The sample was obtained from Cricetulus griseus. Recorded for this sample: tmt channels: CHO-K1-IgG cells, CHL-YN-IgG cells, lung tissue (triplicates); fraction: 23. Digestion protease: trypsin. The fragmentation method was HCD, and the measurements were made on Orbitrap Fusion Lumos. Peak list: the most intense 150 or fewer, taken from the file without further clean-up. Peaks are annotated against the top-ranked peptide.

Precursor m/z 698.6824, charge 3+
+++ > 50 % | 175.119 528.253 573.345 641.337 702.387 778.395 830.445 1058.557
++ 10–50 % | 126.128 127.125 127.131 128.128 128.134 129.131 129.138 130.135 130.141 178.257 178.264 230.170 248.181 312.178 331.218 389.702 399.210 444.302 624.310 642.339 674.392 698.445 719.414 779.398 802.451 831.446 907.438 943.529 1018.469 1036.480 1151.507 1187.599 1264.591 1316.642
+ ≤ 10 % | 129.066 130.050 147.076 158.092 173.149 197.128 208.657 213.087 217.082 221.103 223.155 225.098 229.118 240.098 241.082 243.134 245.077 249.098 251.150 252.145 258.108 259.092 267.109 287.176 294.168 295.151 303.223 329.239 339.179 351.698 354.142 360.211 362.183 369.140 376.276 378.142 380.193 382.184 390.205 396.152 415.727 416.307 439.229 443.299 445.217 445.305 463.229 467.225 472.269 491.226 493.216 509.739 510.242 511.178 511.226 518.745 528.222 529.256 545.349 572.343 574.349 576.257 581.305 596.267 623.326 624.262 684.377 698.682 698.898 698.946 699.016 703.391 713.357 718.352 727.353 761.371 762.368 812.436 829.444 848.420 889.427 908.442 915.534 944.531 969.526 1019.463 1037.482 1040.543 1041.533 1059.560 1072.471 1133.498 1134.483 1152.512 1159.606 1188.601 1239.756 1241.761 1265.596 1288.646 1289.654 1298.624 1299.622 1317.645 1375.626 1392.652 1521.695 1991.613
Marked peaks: 175.119 y1, 312.178 y2, 399.210 y3, 528.253 y4, 641.337 y5, 778.395 y6, 389.702 y6²⁺, 907.438 y7, 1036.480 y8, 518.745 y8²⁺, 1151.507 y9, 576.257 y9²⁺, 1264.591 y10, 1392.652 y11, 1521.695 y12, 331.218 b1, 444.302 b2, 573.345 b3, 702.387 b4, 830.445 b5, 943.529 b6, 1058.557 b7, 1187.599 b8, 1316.642 b9, 727.353 b10²⁺, 848.420 b12²⁺, 158.092 y1-NH3, 294.168 y2-H2O, 295.151 y2-NH3, 382.184 y3-NH3, 510.242 y4-H2O, 511.226 y4-NH3, 623.326 y5-H2O, 624.310 y5-NH3, 761.371 y6-NH3, 889.427 y7-H2O, 445.217 y7-H2O²⁺, 1018.469 y8-H2O, 509.739 y8-H2O²⁺, 1133.498 y9-H2O, 1134.483 y9-NH3, 1375.626 y11-NH3, 684.377 b4-H2O, 812.436 b5-H2O, 1040.543 b7-H2O, 1041.533 b7-NH3, 1298.624 b9-H2O, 1299.622 b9-NH3, 718.352 b10-H2O²⁺, 303.223 a1, 416.307 a2, 545.349 a3, 674.392 a4, 802.451 a5, 915.534 a6, 1159.606 a8, 1288.646 a9, 698.682 precursor³⁺, 217.082 ES internal, 223.155 HL-CO internal, 225.098 SH internal, 229.118 LD internal, 240.098 EQ-H2O internal, 241.082 EE-H2O internal, 243.134 IE internal, 245.077 DE internal, 249.098 EH-H2O internal, 251.150 HL internal, 258.108 EQ internal, 259.092 EE internal, 267.109 EH internal, 354.142 ESH internal, 362.183 EHL-H2O internal, 378.142 EEH-H2O internal, 380.193 EHL internal, 396.152 EEH internal, 467.225 HLES internal, 511.178 DEEH internal, 230.170 cleaved tag, 126.128 reporter ion, 127.125 reporter ion, 127.131 reporter ion, 128.128 reporter ion, 128.134 reporter ion, 129.131 reporter ion, 129.138 reporter ion, 130.135 reporter ion, 130.141 reporter ion, 390.205 y6²⁺ isotope, 445.305 b2 isotope, 529.256 y4 isotope, 574.349 b3 isotope, 642.339 y5 isotope, 699.016 precursor³⁺ isotope, 703.391 b4 isotope, 762.368 y6-NH3 isotope, 779.398 y6 isotope, 831.446 b5 isotope, 908.442 y7 isotope, 944.531 b6 isotope, 1019.463 y8-H2O isotope, 1037.482 y8 isotope, 1059.560 b7 isotope, 1152.512 y9 isotope, 1188.601 b8 isotope, 1265.596 y10 isotope, 1289.654 a9 isotope, 1317.645 b9 isotope
Top candidate: (+229.16)-TIEEQLDEEHLESHR
How sure: secure, 99%
PTMs: a TMT 6/10/11-plex tag on the N-terminus
Formula: C85[13C]4H141N24[15N]O33
Calculated monoisotopic mass: 2093.0228 Da
Error: +1.2 ppm